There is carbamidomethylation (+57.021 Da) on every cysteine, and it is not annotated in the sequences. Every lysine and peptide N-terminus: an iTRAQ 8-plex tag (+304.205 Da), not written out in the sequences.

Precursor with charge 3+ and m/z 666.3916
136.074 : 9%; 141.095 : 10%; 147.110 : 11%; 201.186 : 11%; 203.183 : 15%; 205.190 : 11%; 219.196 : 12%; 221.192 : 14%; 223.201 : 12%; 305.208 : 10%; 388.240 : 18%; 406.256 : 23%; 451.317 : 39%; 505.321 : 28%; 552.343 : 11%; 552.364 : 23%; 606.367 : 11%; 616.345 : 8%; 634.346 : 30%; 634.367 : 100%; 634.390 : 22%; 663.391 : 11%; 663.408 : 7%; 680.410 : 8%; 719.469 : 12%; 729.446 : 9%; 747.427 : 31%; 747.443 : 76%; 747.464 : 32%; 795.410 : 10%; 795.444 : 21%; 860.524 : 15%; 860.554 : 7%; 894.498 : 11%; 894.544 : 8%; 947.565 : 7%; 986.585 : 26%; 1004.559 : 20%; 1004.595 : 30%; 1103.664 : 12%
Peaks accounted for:
451.317  y1 +K
552.364  y2 +T
795.444  y4 +DQ
406.256  b1 +T
505.321  b2 +V
634.367  b3 +E
747.464  b4 +L
860.554  b5 +L
947.565  b6 +S
1004.595  b7 +G
1103.664  b8 +V
663.391  y3-NH3
729.446  b4-H2O
986.585  b7-H2O
606.367  a3
Best hit: TVELLSGVVDQTK
Reliability: almost certain
Monoisotopic mass: 1996.1666 Da; Bond coverage: 11 of 12; Organism: Felis catus; Neutral mass: 1996.153 Da

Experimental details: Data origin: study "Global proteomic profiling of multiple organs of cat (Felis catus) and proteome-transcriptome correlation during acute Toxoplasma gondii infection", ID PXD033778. Sample organism: Felis catus. Recorded for this sample: time: 7 days post-infection. The digestion used trypsin. Instrument: TripleTOF 5600.